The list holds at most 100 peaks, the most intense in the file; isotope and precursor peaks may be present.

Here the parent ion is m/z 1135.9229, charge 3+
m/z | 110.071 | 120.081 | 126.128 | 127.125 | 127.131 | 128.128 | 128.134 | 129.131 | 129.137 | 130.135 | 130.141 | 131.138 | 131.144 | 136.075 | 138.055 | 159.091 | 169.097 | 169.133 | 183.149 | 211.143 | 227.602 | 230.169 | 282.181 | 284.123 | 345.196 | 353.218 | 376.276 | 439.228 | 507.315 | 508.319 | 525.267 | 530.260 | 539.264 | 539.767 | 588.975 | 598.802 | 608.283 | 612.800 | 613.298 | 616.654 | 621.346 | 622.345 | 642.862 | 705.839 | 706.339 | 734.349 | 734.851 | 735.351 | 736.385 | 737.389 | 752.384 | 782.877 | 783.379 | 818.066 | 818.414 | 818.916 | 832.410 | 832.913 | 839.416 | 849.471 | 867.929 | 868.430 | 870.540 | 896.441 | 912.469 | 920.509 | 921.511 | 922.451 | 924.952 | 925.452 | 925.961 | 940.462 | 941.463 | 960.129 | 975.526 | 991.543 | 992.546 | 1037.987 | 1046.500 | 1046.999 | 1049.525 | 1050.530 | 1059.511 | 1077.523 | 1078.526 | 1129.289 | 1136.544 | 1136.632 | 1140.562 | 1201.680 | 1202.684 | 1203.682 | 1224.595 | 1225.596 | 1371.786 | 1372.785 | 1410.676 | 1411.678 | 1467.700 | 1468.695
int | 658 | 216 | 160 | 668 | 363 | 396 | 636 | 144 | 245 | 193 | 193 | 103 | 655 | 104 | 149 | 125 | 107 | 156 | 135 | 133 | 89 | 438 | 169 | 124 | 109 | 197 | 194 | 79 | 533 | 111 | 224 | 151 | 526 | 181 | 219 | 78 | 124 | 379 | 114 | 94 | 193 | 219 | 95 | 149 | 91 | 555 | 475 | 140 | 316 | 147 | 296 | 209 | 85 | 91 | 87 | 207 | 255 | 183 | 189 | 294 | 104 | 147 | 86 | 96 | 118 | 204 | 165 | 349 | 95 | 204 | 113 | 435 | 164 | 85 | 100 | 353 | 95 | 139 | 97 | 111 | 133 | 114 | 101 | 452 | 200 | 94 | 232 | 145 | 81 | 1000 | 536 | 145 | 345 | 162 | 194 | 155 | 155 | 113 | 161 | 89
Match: (tmt)-DYLMSTHFWGPVANWGLPIAAINDMK(tmt), high, 99%
Mods: a TMT 6/10/11-plex tag on the N-terminus and a TMT 6/10/11-plex tag on K26
Molecular formula: C153[13C]8H239N35[15N]2O40S2
Monoisotopic mass: 3404.7456 Da
Mass error: +0.4 ppm
Protein match: Mitochondrial pyruvate carrier 1 (Mpc1, P63030)
Position in protein: 20-45
Measured neutral mass: 3404.747 Da
Annotated peaks: 376.276 = y1, 507.315 = y2, 622.345 = y3, 736.385 = y4, 849.471 = y5, 920.509 = y6, 991.543 = y7, 1201.680 = y9, 1371.786 = y11, 345.196 = b1, 621.346 = b3, 752.384 = b4, 839.416 = b5, 940.462 = b6, 1077.523 = b7, 539.264 = b7(2+), 1224.595 = b8, 612.800 = b8(2+), 1410.676 = b9, 705.839 = b9(2+), 1467.700 = b10, 734.349 = b10(2+), 782.877 = b11(2+), 832.410 = b12(2+), 867.929 = b13(2+), 924.952 = b14(2+), 1046.500 = b16(2+), 922.451 = b6-H2O, 1059.511 = b7-H2O, 530.260 = b7-H2O(2+), 1037.987 = b16-NH3(2+), 912.469 = a6, 1049.525 = a7, 183.149 = int. LP-CO, 211.143 = int. LP, 282.181 = int. PIA, 353.218 = int. PIAA, 110.071 = Imm-H, 120.081 = Imm-F, 136.075 = Imm-Y, 159.091 = Imm-W, 230.169 = intact tag, 126.128 = tag reporter, 127.125 = tag reporter, 127.131 = tag reporter, 128.128 = tag reporter, 128.134 = tag reporter, 129.131 = tag reporter, 129.137 = tag reporter, 130.135 = tag reporter, 130.141 = tag reporter, 131.138 = tag reporter, 131.144 = tag reporter, 508.319 = y2 isotope, 539.767 = b7(2+) isotope, 613.298 = b8(2+) isotope, 706.339 = b9(2+) isotope, 734.851 = b10(2+) isotope, 735.351 = b10(2+) 2nd isotope, 737.389 = y4 isotope, 783.379 = b11(2+) isotope, 832.913 = b12(2+) isotope, 868.430 = b13(2+) isotope, 921.511 = y6 isotope, 925.452 = b14(2+) isotope, 925.961 = b14(2+) 2nd isotope, 941.463 = b6 isotope, 992.546 = y7 isotope, 1046.999 = b16(2+) isotope, 1050.530 = a7 isotope, 1078.526 = b7 isotope, 1202.684 = y9 isotope, 1203.682 = y9 2nd isotope, 1225.596 = b8 isotope, 1372.785 = y11 isotope, 1411.678 = b9 isotope, 1468.695 = b10 isotope

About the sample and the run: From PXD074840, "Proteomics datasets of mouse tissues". The sample comes from Mus musculus. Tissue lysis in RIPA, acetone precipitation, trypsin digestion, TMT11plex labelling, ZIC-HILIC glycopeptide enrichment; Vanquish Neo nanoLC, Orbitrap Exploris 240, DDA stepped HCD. Conditions of this sample: strain: C57BL/6N; sex: male and female mixed in TMT set. Proteins were cut into peptides with trypsin. Run on Orbitrap Exploris 240, fragmented with HCD.